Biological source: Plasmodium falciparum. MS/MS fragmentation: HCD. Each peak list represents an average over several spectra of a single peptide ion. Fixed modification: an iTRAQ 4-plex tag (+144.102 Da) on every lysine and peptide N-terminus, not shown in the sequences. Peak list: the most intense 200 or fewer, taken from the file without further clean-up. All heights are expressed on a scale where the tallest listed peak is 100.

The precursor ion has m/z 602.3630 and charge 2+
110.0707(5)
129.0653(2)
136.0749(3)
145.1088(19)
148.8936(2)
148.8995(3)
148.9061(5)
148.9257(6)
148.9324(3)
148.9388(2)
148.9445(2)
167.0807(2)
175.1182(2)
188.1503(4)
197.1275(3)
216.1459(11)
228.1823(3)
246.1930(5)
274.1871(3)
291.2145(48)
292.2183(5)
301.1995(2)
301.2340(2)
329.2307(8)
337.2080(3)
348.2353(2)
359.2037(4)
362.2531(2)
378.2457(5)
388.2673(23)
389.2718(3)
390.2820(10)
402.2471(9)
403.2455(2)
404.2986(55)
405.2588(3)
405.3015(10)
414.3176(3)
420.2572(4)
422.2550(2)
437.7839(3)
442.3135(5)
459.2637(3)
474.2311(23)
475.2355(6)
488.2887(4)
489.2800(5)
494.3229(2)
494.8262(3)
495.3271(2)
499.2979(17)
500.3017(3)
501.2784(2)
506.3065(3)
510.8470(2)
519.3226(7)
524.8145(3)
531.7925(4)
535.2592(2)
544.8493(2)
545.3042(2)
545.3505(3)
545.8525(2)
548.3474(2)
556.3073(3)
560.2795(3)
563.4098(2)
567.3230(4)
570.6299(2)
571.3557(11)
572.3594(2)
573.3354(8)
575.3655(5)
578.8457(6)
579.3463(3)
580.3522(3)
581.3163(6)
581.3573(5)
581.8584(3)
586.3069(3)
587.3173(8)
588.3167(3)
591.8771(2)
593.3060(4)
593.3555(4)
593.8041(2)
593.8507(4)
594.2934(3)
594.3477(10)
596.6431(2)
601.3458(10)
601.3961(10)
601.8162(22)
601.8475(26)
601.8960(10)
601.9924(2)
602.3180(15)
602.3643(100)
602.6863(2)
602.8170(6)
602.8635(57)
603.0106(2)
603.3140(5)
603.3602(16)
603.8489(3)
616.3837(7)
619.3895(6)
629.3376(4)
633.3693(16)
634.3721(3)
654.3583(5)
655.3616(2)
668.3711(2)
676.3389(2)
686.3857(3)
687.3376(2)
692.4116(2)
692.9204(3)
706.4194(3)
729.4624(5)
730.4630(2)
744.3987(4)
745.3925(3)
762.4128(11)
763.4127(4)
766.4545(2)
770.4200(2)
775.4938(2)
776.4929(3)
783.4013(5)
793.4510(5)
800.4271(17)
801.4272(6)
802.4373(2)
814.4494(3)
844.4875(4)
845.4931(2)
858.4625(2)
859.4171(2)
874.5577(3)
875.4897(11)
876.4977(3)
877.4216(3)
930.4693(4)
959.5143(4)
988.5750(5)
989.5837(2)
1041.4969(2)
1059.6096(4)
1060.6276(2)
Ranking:
1) AILENDIK	confident, 99%
Ion assignments: intact tag at 145.1088, a1 at 188.1503, b1 at 216.1459, y1-NH3 at 274.1871, y1 at 291.2145, y1 isotope at 292.2183, a2 at 301.2340, b2 at 329.2307, y2 at 404.2986, y2 isotope at 405.3015, a3 at 414.3176, b3 at 442.3135, y3 at 519.3226, b4 at 571.3557, b4 isotope at 572.3594, p-H2O²⁺ at 593.3555, p-NH3²⁺ at 593.8507, p²⁺ at 602.3643, p²⁺ isotope at 602.8635, p²⁺ 2nd isotope at 603.3602, y4 at 633.3693, y4 isotope at 634.3721, b5-NH3 at 668.3711, y5-H2O at 744.3987, y5-NH3 at 745.3925, y5 at 762.4128, y5 isotope at 763.4127, b6-NH3 at 783.4013, b6 at 800.4271, b6 isotope at 801.4272, b6 2nd isotope at 802.4373, y6-NH3 at 858.4625, y6 at 875.4897, y6 isotope at 876.4977, y7 at 988.5750, y7 isotope at 989.5837